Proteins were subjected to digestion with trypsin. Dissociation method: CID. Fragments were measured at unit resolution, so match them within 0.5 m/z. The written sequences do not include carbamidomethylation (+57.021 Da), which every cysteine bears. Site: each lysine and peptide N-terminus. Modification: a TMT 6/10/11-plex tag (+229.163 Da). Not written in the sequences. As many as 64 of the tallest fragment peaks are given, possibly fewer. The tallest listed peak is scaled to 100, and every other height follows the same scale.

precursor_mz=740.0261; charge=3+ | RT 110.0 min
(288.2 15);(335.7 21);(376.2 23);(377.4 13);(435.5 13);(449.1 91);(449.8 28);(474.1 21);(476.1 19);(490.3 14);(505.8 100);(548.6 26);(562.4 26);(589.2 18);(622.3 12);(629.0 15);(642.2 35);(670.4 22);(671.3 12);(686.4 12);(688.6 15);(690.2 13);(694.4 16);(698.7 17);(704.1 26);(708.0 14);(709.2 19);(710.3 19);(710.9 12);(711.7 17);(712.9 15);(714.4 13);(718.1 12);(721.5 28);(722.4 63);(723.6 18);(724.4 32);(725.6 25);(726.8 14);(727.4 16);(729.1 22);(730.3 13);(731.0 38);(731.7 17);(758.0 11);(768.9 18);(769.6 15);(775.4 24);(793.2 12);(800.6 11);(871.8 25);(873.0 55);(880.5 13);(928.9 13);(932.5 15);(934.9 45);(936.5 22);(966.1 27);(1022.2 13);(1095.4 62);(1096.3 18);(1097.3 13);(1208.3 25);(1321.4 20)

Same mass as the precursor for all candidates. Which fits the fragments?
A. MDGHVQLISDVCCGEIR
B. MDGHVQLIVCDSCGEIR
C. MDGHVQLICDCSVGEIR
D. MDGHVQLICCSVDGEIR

MDGHVQLICCSVDGEIR (D). The counts of b and y ions that match are 20 for A, 20 for B, 19 for C and 23 for D.

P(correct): 99%
Peak annotations:
288.2	y2
474.1	y4
589.2	y5
775.4	y7
1095.4	y9
548.6	y9^2
1208.3	y10
871.8	y15^2
476.1	b2
335.7	b4^2
769.6	b5
449.1	b6^2
505.8	b7^2
562.4	b8^2
642.2	b9^2
722.4	b10^2
873.0	b13^2
966.1	b15^2
880.5	b6-NH3
670.4	b4 or y6-H2O
1096.3	y9+i